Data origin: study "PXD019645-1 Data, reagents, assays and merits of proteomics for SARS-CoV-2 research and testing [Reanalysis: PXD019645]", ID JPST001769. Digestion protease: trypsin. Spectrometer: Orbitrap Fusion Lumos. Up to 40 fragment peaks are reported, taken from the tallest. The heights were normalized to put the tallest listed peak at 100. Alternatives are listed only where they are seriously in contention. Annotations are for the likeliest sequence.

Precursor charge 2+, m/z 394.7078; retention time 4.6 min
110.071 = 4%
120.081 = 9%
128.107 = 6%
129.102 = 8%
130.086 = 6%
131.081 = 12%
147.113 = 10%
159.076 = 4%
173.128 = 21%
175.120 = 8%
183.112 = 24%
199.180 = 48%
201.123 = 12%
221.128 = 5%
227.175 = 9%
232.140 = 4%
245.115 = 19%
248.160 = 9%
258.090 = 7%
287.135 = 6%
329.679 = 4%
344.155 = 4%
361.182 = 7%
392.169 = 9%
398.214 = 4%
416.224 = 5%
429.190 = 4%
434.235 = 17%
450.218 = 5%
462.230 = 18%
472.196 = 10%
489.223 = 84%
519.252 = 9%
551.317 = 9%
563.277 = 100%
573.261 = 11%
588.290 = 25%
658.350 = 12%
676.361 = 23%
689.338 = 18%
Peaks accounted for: 175.120 is y1 +R, 232.140 is y2 +G, 392.169 is y3 +C[Carbamidomethyl], 489.223 is y4 +P, 245.115 is y4^2, 588.290 is y5 +V, 689.338 is y6 +T, 201.123 is b2 +VT, 472.196 is y4-NH3, 183.112 is b2-H2O, 173.128 is a2
Possible identities: {"VTVPC[Carbamidomethyl]GR": "99%"}
Molecular formula: C32H57N11O10S
Precursor error: -0.0 ppm
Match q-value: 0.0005
Measured neutral mass: 787.401 Da
Stretches of unproven order: none